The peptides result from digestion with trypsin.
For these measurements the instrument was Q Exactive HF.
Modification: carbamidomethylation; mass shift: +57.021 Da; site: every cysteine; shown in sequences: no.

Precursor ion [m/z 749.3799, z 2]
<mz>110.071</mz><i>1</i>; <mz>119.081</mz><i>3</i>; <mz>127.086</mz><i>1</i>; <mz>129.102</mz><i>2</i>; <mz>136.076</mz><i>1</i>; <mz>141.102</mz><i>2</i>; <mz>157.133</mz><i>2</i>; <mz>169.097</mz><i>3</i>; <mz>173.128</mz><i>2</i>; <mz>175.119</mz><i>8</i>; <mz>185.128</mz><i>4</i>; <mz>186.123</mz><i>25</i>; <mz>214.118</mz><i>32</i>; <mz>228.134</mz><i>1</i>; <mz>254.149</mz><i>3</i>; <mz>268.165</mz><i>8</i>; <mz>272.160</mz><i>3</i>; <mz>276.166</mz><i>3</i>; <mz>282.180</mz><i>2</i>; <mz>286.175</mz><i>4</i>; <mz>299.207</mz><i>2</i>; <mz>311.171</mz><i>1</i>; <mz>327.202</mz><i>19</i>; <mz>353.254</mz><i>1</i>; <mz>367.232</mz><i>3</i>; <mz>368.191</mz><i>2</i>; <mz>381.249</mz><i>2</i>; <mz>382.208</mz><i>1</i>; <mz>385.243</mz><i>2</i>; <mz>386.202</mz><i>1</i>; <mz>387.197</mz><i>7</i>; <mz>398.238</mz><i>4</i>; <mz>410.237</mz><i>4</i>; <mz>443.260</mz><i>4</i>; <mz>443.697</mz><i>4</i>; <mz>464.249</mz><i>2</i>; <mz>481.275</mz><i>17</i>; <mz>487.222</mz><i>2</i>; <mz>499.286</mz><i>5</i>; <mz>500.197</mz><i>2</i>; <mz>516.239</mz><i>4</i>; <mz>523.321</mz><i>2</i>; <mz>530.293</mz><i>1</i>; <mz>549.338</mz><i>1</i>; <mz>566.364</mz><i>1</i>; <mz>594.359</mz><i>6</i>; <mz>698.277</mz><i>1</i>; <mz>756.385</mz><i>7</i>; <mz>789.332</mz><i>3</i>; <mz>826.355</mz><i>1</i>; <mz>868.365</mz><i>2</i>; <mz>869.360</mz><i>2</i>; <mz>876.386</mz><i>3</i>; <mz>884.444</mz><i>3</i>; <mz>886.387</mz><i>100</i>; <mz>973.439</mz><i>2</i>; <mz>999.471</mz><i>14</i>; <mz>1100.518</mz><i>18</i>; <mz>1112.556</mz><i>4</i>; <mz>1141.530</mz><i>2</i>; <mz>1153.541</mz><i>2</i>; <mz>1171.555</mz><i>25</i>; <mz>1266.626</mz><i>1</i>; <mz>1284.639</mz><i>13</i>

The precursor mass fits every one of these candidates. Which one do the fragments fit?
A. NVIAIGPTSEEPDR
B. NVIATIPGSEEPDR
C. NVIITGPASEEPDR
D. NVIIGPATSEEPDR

B; NVIATIPGSEEPDR. b and y ions that find a matching peak: 9 for A, 14 for B, 7 for C and 8 for D.

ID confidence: high
Annotated peaks:
  157.133 int(IA-CO)
  175.119 y1
  185.128 int(IA)
  186.123 a2
  214.118 b2
  268.165 int(IPG)
  286.175 int(IAT)
  299.207 a3
  327.202 b3
  385.243 int(VIAT)
  387.197 y3
  398.238 b4
  443.697 y8++
  481.275 b5-H2O
  499.286 b5
  500.197 int(PGSEE)
  516.239 y4
  594.359 b6-H2O
  789.332 y7
  869.360 y8-NH3
  886.387 y8
  999.471 y9
  1100.518 y10
  1153.541 y11-H2O
  1171.555 y11
  1266.626 y12-H2O
  1284.639 y12